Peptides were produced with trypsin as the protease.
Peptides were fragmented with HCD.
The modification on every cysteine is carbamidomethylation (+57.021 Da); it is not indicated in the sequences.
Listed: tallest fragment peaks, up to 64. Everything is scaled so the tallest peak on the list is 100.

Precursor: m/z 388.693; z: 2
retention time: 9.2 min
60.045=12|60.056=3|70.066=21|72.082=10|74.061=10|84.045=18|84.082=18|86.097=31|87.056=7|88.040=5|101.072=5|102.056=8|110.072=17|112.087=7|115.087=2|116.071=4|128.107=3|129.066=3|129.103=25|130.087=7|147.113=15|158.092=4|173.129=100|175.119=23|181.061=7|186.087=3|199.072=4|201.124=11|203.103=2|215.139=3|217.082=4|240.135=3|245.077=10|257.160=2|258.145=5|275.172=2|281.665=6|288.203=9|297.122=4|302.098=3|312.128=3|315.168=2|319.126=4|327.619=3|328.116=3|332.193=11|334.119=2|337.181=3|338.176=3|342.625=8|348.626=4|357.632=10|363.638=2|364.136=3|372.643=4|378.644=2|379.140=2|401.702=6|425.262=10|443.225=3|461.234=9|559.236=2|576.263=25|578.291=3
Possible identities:
#1 SLDEGQK: 0.99
Theoretical neutral mass: 775.3712 Da
Share of listed intensity explained: 60%
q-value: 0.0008
Observed mass: 775.371 Da
Interpreted peaks:
60.045=12 <a1>|60.056=3 <unassigned>|70.066=21 <unassigned>|72.082=10 <unassigned>|74.061=10 <unassigned>|84.045=18 <immonium E-H2O>|84.082=18 <immonium K-NH3>|86.097=31 <immonium L/I>|87.056=7 <unassigned>|88.040=5 <immonium D>|101.072=5 <immonium Q>|102.056=8 <immonium E>|110.072=17 <unassigned>|112.087=7 <unassigned>|115.087=2 <unassigned>|116.071=4 <unassigned>|128.107=3 <unassigned>|129.066=3 <unassigned>|129.103=25 <y1-H2O>|130.087=7 <y1-NH3>|147.113=15 <y1>|158.092=4 <internal-GQ-CO>|173.129=100 <a2>|175.119=23 <unassigned>|181.061=7 <unassigned>|186.087=3 <internal-GQ>|199.072=4 <unassigned>|201.124=11 <b2>|203.103=2 <unassigned>|215.139=3 <unassigned>|217.082=4 <internal-DE-CO>|240.135=3 <unassigned>|245.077=10 <internal-DE>|257.160=2 <y2-H2O>|258.145=5 <y2-NH3>|275.172=2 <y2>|281.665=6 <unassigned>|288.203=9 <unassigned>|297.122=4 <unassigned>|302.098=3 <internal-DEG>|312.128=3 <unassigned>|315.168=2 <y3-NH3>|319.126=4 <unassigned>|327.619=3 <unassigned>|328.116=3 <unassigned>|332.193=11 <y3>|334.119=2 <unassigned>|337.181=3 <unassigned>|338.176=3 <unassigned>|342.625=8 <unassigned>|348.626=4 <unassigned>|357.632=10 <unassigned>|363.638=2 <unassigned>|364.136=3 <unassigned>|372.643=4 <unassigned>|378.644=2 <unassigned>|379.140=2 <unassigned>|401.702=6 <unassigned>|425.262=10 <unassigned>|443.225=3 <y4-H2O>|461.234=9 <y4>|559.236=2 <y5-NH3>|576.263=25 <y5>|578.291=3 <unassigned>